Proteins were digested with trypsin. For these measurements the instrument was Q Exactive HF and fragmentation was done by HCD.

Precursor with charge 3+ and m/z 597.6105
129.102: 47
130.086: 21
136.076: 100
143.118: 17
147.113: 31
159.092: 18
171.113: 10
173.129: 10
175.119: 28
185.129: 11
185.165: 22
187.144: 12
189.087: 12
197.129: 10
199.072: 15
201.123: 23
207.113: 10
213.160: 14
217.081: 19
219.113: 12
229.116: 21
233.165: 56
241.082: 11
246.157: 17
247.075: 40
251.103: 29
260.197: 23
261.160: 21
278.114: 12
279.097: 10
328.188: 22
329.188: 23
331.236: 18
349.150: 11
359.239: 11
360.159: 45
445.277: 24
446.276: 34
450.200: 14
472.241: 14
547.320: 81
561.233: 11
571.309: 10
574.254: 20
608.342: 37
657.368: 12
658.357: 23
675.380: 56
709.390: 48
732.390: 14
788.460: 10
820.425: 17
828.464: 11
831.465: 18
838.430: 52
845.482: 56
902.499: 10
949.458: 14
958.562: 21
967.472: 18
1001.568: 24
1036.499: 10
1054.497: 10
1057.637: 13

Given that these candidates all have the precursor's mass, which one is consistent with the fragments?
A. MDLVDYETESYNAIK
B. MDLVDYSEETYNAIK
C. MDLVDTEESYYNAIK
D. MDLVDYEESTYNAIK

B fits best.

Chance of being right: 99%
Peaks accounted for:
147.11 y1
260.20 y2
331.24 y3
445.28 y4
608.34 y5
709.39 y6
838.43 y7
967.47 y8
1054.50 y9
247.08 b2
360.16 b3
574.25 b5
129.10 y1-H2O
130.09 y1-NH3
820.43 y7-H2O
949.46 y8-H2O
1036.50 y9-H2O
328.19 int(DLV)
349.15 int(YNA)
450.20 int(TYNA)
136.08 imm Y
Further peaks fit a co-eluting peptide: FLDDKLVLGLQTSIAR (3+, m/z 597.01): y1 175.12, y2 246.16, b2 261.16, y3 359.24, y4 446.28, y5 547.32, y6 675.38, b6 732.39, y7 788.46, b7 831.47, y8 845.48, b9 1001.57, y10 1057.64